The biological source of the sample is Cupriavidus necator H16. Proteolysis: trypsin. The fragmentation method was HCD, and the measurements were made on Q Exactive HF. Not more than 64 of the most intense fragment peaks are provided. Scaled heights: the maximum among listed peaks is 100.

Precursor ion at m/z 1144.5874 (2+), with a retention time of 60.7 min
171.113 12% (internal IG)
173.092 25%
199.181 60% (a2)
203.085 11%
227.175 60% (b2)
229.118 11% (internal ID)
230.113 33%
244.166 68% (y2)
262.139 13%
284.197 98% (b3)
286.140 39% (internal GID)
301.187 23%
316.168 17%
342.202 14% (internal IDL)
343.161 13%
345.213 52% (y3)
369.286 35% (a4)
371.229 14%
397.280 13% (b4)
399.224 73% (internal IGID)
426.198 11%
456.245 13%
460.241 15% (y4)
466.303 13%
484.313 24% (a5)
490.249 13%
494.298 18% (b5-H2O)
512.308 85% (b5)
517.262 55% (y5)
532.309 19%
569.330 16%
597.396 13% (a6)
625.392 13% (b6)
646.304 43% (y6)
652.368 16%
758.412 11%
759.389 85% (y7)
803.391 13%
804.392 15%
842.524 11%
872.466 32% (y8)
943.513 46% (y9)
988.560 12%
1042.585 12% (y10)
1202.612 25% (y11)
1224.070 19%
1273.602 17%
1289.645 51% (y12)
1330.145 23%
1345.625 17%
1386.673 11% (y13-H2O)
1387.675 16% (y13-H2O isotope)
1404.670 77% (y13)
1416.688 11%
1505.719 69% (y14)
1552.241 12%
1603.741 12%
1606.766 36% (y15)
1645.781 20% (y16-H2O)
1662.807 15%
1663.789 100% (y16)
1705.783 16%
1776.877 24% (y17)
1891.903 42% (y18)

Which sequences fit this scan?
* IIGIDLGTTN[+0.9840]SC[+57.0215]VAILEGN[+0.9840]TPK	confident

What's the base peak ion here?
m/z: 1663.789 | Ion: y16 | Description: the last 16 residues (GTTNSCVAILEGNTPK), charge 1+

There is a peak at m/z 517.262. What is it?
The ion y5 accounts for m/z 517.262: the last 5 residues (GNTPK), charge 1+.